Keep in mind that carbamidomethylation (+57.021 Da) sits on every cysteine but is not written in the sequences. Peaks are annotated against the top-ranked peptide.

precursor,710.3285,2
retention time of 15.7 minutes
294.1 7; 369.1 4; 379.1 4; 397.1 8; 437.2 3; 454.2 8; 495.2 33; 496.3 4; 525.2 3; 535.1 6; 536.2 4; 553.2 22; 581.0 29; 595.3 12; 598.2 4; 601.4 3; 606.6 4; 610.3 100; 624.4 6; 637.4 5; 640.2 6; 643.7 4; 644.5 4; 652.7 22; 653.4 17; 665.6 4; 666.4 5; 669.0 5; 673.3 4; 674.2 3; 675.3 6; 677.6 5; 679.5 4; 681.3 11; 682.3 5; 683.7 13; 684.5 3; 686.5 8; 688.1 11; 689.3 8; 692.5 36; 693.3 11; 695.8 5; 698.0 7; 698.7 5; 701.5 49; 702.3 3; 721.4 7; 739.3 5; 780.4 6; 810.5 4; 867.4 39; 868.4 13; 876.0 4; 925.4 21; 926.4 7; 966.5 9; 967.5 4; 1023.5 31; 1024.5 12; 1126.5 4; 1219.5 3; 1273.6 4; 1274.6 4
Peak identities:
mz,ion
294.1,y2
495.2,y4
610.3,y5
681.3,y6
780.4,y7
867.4,y8
966.5,y9
1023.5,y10
581.0,y11++
624.4,y12++
652.7,y13++
397.1,b4
454.2,b5
553.2,b6
640.2,b7
739.3,b8
810.5,b9
925.4,b10
1126.5,b12
1273.6,b13
379.1,b4-H2O
437.2,b5-NH3
721.4,b8-H2O
369.1,a4
525.2,a6
701.5,precursor-H2O++
496.3,y4 13C
682.3,y6 13C
868.4,y8 13C
926.4,b10 13C
967.5,y9 13C
1024.5,y10 13C
First choice: N[Deamidated]GSHGVSVADSNFK
Chance of being right: 0.98
Mods: deamidation on N1 | Molecular formula: C59H90N18O23 | Theoretical neutral mass: 1418.6426 Da | Precursor error: -0.1 ppm | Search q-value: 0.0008

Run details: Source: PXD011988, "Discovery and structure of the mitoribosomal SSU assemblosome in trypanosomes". The sample was sourced from Trypanosoma brucei brucei TREU927. Sample details: strain: TREU927; material: affinity-purified mitoribosomal small subunit assembly intermediate. Protease used: trypsin. Data were collected on LTQ Orbitrap Elite. Low-resolution MS/MS; allow 0.5 m/z on fragment masses.